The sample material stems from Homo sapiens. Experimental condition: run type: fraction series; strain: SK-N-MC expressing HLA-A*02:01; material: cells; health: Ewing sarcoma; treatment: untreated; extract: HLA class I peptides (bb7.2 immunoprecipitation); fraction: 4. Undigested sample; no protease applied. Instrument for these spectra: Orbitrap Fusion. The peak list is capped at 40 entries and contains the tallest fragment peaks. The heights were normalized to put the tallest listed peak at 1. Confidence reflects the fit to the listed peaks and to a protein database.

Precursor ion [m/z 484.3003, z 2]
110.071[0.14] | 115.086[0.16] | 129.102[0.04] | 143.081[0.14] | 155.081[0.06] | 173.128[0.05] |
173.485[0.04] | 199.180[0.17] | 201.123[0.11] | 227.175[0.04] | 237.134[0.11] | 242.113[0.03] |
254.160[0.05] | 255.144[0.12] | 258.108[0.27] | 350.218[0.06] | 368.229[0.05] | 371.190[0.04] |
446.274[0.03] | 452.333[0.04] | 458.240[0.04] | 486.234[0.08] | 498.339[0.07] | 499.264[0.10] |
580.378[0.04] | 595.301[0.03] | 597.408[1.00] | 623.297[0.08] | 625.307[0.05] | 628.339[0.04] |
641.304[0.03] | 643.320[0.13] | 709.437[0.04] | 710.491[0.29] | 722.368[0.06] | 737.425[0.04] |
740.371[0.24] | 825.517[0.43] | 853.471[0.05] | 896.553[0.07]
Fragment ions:
ion	m/z
y5	597.408
y6 +I	710.491
y7 +D	825.517
y8 +A	896.553
b2 +AA	143.081
b3 +D	258.108
b4 +I	371.190
b7 +PRI	737.425
y5-NH3	580.378
a2	115.086
a7	709.437
int IL-CO	199.180
int IL	227.175
int PR	254.160
Possible identities:
#1 AADIPRILV (prob. 0.99)
Formula: C44H78N12O12; Precursor mass error: -0.2 ppm; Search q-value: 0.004; From protein: AP-2 complex subunit alpha-1 (AP2A1, O95782); Taxon: Homo sapiens; Order not shown by the fragments: P5-I7, L8-V9